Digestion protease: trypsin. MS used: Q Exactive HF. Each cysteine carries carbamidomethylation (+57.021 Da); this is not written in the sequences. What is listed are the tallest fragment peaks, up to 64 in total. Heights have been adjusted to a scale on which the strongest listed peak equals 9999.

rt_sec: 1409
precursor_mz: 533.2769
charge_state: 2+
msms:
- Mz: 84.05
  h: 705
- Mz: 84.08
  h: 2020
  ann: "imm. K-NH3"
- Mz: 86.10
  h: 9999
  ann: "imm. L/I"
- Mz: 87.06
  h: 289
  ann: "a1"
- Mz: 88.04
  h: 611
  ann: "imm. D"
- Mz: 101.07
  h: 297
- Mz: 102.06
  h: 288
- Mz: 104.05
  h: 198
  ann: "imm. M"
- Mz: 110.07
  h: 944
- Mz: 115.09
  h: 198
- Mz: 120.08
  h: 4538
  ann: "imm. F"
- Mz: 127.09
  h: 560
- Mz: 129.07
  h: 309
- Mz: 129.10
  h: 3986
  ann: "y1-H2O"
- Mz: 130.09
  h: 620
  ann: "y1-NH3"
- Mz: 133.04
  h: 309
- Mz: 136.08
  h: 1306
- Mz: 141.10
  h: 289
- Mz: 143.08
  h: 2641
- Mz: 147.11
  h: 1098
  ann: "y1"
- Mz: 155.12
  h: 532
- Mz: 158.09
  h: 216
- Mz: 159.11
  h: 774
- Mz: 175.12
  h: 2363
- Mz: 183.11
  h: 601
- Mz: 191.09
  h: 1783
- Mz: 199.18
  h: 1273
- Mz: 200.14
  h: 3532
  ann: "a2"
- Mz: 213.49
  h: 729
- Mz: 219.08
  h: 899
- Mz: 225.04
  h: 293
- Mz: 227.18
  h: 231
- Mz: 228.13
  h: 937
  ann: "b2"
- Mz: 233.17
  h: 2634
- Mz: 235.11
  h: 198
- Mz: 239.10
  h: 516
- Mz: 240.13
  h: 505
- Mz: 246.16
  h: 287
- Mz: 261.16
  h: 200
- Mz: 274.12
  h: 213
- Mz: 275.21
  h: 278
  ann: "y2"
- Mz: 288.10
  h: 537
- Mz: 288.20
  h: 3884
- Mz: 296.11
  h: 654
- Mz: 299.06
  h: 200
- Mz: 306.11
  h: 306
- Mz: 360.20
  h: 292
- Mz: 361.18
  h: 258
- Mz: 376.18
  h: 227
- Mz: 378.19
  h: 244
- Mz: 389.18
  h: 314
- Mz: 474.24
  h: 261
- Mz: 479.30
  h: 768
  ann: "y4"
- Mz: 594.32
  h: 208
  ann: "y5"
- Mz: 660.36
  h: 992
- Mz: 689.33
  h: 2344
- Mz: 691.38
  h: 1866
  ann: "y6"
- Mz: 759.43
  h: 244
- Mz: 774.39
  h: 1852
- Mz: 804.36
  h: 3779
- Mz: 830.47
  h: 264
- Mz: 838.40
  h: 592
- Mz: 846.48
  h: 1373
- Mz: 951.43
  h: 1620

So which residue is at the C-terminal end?
Lysine, symbol K.

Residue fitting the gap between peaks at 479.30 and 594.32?
The interval measures 115.02 and matches aspartate (D), residue mass 115.03.

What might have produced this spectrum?
NIM[Oxidation]PDGFKK - 90%